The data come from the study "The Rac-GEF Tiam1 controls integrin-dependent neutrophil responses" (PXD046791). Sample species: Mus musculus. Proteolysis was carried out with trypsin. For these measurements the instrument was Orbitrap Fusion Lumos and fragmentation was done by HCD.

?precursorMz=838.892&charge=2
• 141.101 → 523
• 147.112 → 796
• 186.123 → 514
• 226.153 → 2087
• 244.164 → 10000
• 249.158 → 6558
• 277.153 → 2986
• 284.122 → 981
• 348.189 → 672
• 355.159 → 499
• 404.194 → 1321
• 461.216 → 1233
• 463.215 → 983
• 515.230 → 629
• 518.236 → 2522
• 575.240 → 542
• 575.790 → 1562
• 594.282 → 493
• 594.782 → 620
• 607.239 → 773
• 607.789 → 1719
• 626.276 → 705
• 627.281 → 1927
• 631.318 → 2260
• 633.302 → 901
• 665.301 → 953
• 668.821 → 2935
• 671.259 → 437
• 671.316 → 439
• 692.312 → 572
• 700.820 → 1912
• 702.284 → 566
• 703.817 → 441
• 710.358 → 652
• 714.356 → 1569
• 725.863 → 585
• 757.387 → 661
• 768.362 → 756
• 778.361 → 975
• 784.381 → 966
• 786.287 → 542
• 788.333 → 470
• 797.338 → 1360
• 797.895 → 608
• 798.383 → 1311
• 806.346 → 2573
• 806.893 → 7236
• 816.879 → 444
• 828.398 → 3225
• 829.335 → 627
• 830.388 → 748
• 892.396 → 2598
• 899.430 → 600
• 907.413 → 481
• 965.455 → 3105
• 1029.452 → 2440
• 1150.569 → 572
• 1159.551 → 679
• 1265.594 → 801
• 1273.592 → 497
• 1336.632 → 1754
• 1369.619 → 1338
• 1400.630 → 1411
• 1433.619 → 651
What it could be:
#1 YIADK(cam)HNM(ox)LGGC(cam)PK - 75%
Labelled peaks: y_1 147.112 | y_2 244.164 | y_3 404.194 | y_4 461.216 | y_5 518.236 | y_6 631.318 | y_7 778.361 | y_8 892.396 | y_9 1029.452 | y_9^2+ 515.230 | y_10^2+ 607.789 | y_11^2+ 665.301 | y_12 1400.630 | y_12^2+ 700.820 | b_2 277.153 | b_3 348.189 | b_4 463.215 | b_7 899.430 | b_9 1159.551 | b_11 1273.592 | b_12 1433.619 | y_2-H2O 226.153 | y_7-CH4SO 714.356 | y_8-CH4SO 828.398 | y_9-CH4SO 965.455 | y_10-CH4SO 1150.569 | y_10-CH4SO^2+ 575.790 | y_11-CH4SO 1265.594 | y_11-CH4SO^2+ 633.302 | y_12-CH4SO 1336.632 | y_12-CH4SO^2+ 668.821 | y_12-NH3^2+ 692.312 | b_6-NH3 768.362 | b_12-CH4SO 1369.619 | a_2 249.158 | parent-CH4SO^2+ 806.893